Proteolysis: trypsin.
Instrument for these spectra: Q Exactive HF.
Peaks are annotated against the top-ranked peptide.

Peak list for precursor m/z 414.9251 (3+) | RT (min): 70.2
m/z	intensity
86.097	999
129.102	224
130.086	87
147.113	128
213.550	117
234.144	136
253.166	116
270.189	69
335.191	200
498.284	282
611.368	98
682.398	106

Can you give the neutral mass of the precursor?
M = (m/z − 1.00728) × 3 = 1241.753 Da.

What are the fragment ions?
y1 = 147.113, y2 = 234.144, y3 = 335.191, b2 = 270.189, b4 = 498.284, b5 = 611.368, b6 = 682.398, y1-18 = 129.102, y1-17 = 130.086, b2-17 = 253.166, immonium L/I = 86.097

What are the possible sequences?
- LRPMLALLTSK (0.99)

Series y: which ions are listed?
y1, y2 and y3.

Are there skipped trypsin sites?
No missed sites.

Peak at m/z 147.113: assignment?
The ion y1 accounts for m/z 147.113: the last residue (K), charge 1+.

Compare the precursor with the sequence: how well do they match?
m/z calculated: 414.9249. Resulting error: +0.4 ppm.